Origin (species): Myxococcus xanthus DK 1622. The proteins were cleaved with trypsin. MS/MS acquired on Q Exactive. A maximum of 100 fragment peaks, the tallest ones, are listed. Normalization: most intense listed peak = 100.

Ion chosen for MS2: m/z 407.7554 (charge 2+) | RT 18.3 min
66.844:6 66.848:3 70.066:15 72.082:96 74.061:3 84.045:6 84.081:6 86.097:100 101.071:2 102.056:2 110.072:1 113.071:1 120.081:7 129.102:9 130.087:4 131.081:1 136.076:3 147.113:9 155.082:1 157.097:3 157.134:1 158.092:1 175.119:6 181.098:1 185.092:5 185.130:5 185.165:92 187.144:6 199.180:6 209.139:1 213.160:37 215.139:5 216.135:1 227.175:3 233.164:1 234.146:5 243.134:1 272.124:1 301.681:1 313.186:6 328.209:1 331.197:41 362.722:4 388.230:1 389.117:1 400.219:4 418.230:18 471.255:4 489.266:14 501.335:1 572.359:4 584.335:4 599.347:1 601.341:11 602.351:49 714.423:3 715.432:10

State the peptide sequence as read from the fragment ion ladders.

The precursor appears at m/z 407.7554 with charge 2+; its neutral mass is 813.496 Da.

y ladder, starting at 19.018 for water plus a proton, read from the C-terminus:
y1 147.113: +128.095 = K
y2 234.146: +87.033 = S
y3 331.197: +97.051 = P
y4 418.230: +87.033 = S
y5 489.266: +71.036 = A
y6 602.351: +113.085 = L/I
y7 715.432: +113.081 = L/I
Step from the final y ion to the whole peptide (MH+): 99.07 = V

Matched to VLLASPSK, 813.496 Da calc. These steps cannot tell L from I.

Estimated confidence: secure, 99%
Ions assigned:
m/z 70.066: imm(P)
m/z 72.082: imm(V)
m/z 84.081: imm(K-NH3)
m/z 86.097: imm(L/I)
m/z 129.102: y1-H2O+
m/z 130.087: y1-NH3+
m/z 147.113: y1+
m/z 157.097: SP-CO internal
m/z 157.134: LA-CO internal
m/z 185.092: SP internal
m/z 185.130: LA internal
m/z 185.165: a2+
m/z 199.180: LL-CO internal
m/z 213.160: b2+
m/z 216.135: y2-H2O+
m/z 227.175: LL internal
m/z 234.146: y2+
m/z 272.124: SPS internal
m/z 301.681: y6++
m/z 313.186: y3-H2O+
m/z 331.197: y3+
m/z 400.219: y4-H2O+
m/z 418.230: y4+
m/z 471.255: y5-H2O+
m/z 489.266: y5+
m/z 584.335: y6-H2O+
m/z 602.351: y6+
m/z 715.432: y7+